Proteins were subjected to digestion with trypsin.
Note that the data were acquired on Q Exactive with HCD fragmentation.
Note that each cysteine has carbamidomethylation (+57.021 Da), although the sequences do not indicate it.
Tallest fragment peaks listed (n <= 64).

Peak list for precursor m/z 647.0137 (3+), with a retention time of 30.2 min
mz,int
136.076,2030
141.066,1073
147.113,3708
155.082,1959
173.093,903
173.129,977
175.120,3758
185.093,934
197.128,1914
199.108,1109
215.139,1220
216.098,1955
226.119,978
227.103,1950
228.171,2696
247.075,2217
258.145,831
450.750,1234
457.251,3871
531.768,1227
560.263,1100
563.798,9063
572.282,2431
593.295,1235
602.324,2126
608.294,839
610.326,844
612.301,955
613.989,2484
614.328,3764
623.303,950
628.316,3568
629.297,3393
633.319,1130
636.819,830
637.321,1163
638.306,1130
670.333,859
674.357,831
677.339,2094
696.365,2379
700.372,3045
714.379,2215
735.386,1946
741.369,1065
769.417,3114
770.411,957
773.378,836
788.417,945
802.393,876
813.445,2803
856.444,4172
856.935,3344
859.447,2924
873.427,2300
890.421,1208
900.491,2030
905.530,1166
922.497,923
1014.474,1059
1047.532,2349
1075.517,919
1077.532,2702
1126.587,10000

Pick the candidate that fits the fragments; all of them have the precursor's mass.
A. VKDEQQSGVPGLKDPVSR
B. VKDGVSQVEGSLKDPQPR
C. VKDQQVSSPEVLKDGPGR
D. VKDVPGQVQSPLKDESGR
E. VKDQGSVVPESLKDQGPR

Option E: VKDQGSVVPESLKDQGPR. Ion matches (b and y): 3 for A, 9 for B, 3 for C, 3 for D and 12 for E.

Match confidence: high
Peak annotations:
y1: 175.120
y4: 457.251
y5: 572.282
y6: 700.372
y8: 900.491
y8++: 450.750
y16++: 856.444
y17+++: 613.989
b2: 228.171
b7: 714.379
b8: 813.445
b11: 1126.587
b11++: 563.798
b7-H2O: 696.365
y17+++ iso1: 614.328